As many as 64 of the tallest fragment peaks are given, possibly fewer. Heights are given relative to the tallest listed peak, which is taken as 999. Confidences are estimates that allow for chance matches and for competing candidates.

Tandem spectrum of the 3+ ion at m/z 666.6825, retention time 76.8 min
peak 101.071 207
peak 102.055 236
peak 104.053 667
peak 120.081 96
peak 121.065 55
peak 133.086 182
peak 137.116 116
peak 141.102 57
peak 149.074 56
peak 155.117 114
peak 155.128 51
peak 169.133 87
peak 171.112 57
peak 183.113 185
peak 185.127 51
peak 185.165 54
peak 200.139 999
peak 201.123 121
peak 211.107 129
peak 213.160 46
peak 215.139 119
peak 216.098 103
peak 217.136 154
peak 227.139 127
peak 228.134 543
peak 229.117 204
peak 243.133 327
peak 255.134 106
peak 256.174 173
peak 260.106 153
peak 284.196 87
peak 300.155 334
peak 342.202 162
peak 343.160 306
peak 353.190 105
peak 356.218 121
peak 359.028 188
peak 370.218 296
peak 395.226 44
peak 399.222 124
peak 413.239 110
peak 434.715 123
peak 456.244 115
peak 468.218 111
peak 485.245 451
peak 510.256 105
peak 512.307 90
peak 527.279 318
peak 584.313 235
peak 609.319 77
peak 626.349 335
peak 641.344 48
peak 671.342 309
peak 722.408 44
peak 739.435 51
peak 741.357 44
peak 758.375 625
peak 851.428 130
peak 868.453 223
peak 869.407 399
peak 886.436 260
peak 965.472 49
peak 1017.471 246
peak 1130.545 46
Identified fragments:
m/z 101.07: Imm-Q
m/z 102.06: Imm-E
m/z 104.05: Imm-M
m/z 137.12: y1-H2O
m/z 155.13: y1
m/z 171.11: internal AV
m/z 185.13: internal LA
m/z 185.17: internal VL-CO
m/z 200.14: a2
m/z 201.12: internal LD-CO
m/z 211.11: b2-NH3
m/z 213.16: internal VL
m/z 215.14: internal LE-CO
m/z 216.10: internal QS
m/z 228.13: b2
m/z 229.12: internal LD
m/z 243.13: internal LE
m/z 256.17: y2
m/z 260.11: internal MQ
m/z 284.20: internal LAV
m/z 300.16: internal DLA
m/z 342.20: internal LDL
m/z 343.16: b3
m/z 353.19: y3-NH3
m/z 356.22: internal LEL
m/z 370.22: y3
m/z 399.22: internal DLAV
m/z 413.24: internal LDLA
m/z 434.72: y8-H2O 2+
m/z 456.24: b4
m/z 468.22: y4-NH3
m/z 485.25: y4
m/z 510.26: b5-NH3
m/z 527.28: b5
m/z 584.31: y5
m/z 609.32: b6-NH3
m/z 626.35: b6
m/z 671.34: y6
m/z 722.41: b7-NH3
m/z 739.44: b7
m/z 741.36: y7-NH3
m/z 758.38: y7
m/z 869.41: y8-NH3
m/z 886.44: y8
m/z 1017.47: y9
m/z 1130.55: y10
Call: NLDLAVLELMQSSVDNTK[+8.0142] 0.99
Molecular formula: C78[13C]6H144N20[15N]2O31S
Calculated mass: 1997.0231 Da
Mass error: +1.3 ppm
Explained intensity: 83%
Cleavages seen: 16 of 17
Species: Homo sapiens
Order not fixed by the main ion series: N1-L2

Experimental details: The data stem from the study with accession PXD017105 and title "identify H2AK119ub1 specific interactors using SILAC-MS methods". The specimen is from Homo sapiens. Sample conditions: strain: HEK293T; material: nuclear extract pull-down; extract: mononucleosome pull-down, in-gel digest; bait: H2AK119ub1 mononucleosome and unmodified H2A mononucleosome mixed. Protein cleavage by trypsin. The instrument in this experiment was Q Exactive; ions were fragmented by HCD.